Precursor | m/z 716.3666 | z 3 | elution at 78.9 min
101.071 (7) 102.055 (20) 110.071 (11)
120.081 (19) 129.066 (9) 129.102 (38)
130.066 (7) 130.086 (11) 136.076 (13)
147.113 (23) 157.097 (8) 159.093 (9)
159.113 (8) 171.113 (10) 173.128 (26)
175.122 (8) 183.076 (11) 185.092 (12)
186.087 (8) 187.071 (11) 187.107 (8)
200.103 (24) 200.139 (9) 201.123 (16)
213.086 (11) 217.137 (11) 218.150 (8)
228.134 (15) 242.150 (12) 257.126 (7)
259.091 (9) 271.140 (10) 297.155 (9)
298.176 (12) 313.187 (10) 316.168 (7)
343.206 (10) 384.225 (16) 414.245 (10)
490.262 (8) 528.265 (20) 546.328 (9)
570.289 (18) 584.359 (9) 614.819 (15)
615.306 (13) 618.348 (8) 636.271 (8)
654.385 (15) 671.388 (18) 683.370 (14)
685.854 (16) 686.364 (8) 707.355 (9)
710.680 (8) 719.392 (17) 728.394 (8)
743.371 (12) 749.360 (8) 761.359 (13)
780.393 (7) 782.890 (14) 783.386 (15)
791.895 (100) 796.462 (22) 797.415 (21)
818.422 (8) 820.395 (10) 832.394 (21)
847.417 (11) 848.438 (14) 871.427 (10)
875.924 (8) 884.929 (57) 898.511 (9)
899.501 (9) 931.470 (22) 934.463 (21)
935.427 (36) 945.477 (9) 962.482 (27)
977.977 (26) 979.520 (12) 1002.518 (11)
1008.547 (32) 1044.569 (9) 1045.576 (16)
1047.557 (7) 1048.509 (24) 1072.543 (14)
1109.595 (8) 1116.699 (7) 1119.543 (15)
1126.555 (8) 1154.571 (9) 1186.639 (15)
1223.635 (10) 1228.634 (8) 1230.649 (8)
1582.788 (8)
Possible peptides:
#1 AGETAGKIWSALNETEGLTAK (0.90)
PTMs: none | Chemical formula: C93H151N25O33 | Calculated mass: 2146.0906 Da | Mass error: -5.9 ppm | Backbone bonds with an ion: 10 of 20 | Precursor neutral mass: 2146.078 Da
Peak labels: a2 (101.071), immonium E (102.055), b2 (129.066), y1-H2O (129.102), y1-NH3 (130.086), y1 (147.113), immonium W (159.093), y2-H2O (200.139), y2-NH3 (201.123), y2 (218.150), b11-NH3 2+ (528.265), b7 (615.306), y6 (618.348), y7 (719.392), b8 (728.394), y8 (848.438), y9 (962.482), b11 (1072.543)
Looks chimeric with: AQGVDVINLSVGEPDFNTPDHIKEAAK, charge 4, m/z 716.87; its peaks: b2 (200.103), b3 (257.126), y5 (546.328), b6 (570.289), b7 (683.370), b8 (797.415), y9 (1008.547), y10 (1109.595), y11 (1223.635), y14 (1582.788)

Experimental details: The proteins underwent trypsin digestion. Precursors were fragmented using HCD; instrument: Orbitrap Exploris 480.